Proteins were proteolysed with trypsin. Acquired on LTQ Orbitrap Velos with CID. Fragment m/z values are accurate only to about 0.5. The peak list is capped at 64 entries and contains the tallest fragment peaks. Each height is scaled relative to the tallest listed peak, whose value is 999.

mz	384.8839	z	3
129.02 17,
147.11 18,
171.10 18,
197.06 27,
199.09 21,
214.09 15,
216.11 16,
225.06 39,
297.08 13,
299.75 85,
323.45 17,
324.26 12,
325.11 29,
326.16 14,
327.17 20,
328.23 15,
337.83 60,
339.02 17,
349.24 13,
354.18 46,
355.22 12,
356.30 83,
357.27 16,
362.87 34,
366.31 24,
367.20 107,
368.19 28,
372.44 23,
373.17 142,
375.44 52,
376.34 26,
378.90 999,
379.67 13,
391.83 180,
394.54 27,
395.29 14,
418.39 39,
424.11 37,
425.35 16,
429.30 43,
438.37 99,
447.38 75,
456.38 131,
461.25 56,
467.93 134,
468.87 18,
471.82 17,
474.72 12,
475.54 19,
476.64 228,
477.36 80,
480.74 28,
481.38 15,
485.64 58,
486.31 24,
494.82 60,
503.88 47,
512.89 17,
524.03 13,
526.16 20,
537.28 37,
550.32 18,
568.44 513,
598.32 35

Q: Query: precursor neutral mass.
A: Applying (m/z − 1.00728) × 3 yields 1151.630 Da.

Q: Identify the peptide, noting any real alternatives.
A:
#1 QLEALHNSLK - 0.99

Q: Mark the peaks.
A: 299.75 y(5)(2+), 354.18 b(3)-NH3, 355.22 b(3)-NH3 M+1, 356.30 y(6)(2+), 378.90 precursor-H2O(3+), 391.83 y(7)(2+), 438.37 b(8)-H2O(2+), 456.38 y(8)(2+), 461.25 y(4), 598.32 y(5)

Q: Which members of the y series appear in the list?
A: y4, y5, y6, y7 and y8.

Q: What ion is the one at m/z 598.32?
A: m/z: 598.32 | Ion: y(5) | Description: the last 5 residues (HNSLK), charge 1+

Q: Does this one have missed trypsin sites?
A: Missed sites: 0.